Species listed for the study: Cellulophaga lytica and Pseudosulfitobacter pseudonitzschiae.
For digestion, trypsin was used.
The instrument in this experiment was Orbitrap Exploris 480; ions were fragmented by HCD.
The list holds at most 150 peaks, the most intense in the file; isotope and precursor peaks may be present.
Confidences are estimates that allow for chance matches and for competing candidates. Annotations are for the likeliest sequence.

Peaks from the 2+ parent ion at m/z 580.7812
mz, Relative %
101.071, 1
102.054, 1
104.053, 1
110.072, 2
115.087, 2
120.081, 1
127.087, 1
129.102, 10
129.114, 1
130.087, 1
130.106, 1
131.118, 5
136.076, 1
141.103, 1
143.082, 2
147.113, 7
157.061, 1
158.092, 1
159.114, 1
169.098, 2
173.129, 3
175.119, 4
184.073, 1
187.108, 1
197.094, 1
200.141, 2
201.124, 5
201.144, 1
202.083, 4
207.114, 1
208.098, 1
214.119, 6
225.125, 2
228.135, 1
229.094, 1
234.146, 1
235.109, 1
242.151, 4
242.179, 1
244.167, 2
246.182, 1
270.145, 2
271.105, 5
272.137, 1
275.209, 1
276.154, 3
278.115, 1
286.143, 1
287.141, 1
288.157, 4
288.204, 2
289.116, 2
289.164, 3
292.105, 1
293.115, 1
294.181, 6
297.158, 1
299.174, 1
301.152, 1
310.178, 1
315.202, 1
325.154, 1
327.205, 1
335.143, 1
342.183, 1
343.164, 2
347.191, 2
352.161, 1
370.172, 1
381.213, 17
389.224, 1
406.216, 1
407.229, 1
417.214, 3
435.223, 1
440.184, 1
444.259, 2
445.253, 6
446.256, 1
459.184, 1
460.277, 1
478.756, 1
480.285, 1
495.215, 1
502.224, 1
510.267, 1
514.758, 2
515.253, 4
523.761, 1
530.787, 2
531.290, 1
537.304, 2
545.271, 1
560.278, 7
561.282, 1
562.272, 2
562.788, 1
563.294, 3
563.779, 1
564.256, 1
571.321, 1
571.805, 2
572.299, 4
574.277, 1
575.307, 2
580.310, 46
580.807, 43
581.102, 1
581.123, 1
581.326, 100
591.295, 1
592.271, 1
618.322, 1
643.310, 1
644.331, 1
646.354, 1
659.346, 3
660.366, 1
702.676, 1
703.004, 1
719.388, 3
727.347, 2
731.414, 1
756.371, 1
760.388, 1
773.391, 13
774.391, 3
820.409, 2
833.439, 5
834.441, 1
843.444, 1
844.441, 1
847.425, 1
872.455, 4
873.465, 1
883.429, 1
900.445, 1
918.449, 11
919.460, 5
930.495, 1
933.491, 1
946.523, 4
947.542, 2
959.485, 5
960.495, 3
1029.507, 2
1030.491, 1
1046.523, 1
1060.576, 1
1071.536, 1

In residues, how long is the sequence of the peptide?
Residue count: 11.

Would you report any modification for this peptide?
No, there is none to report.

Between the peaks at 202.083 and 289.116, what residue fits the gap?
The difference is 87.033, which corresponds to serine (S), residue mass 87.032.

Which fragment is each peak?
  175.119 y1
  289.164 y2
  445.253 y4
  560.278 y5
  659.346 y6
  773.391 y7
  872.455 y8
  959.485 y9
  202.083 b2
  289.116 b3
  502.224 b5
  158.092 y1-NH3
  272.137 y2-NH3
  756.371 y7-NH3
  184.073 b2-H2O
  271.105 b3-H2O
  370.172 b4-H2O
  301.152 internal NSV
  129.114 R immonium
  446.256 y4 isotope
  561.282 y5 isotope
  774.391 y7 isotope
  873.465 y8 isotope
  960.495 y9 isotope

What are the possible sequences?
1. SNSVNVDGVNR | 0.90

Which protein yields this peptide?
Prolyl-tRNA synthetase (Celly_2306, F0RGD5, Cellulophaga lytica), residues 170 to 180.